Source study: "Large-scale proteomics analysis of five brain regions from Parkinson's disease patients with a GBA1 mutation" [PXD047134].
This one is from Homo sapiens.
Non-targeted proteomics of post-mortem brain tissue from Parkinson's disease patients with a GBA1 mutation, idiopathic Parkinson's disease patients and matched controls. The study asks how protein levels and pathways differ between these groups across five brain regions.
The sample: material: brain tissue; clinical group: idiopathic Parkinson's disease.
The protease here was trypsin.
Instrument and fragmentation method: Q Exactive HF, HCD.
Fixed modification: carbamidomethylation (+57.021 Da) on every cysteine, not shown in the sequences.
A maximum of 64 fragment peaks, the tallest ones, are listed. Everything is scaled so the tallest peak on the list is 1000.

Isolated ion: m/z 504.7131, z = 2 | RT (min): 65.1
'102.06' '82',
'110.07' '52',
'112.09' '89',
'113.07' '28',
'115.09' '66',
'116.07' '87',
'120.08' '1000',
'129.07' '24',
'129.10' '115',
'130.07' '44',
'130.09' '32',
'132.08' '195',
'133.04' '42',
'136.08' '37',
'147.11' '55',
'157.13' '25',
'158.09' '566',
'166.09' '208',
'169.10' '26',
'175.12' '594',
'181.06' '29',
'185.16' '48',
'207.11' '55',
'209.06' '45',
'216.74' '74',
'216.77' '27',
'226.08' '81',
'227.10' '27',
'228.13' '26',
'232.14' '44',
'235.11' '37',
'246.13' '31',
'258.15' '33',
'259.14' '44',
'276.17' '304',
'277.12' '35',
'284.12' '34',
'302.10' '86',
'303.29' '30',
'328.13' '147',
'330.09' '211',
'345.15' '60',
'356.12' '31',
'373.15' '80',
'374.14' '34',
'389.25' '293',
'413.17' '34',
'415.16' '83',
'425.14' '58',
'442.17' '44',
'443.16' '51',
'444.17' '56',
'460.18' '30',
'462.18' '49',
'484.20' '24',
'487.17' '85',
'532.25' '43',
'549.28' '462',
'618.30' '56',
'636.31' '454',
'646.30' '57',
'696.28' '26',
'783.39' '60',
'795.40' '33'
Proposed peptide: APEGEETEF, 35%
Neutral mass: 1007.412 Da
Peaks accounted for: 102.06 (imm. E), 120.08 (imm. F), 166.09 (y1), 169.10 (b2), 277.12 (y2-H2O), 484.20 (b5), 696.28 (b7-H2O)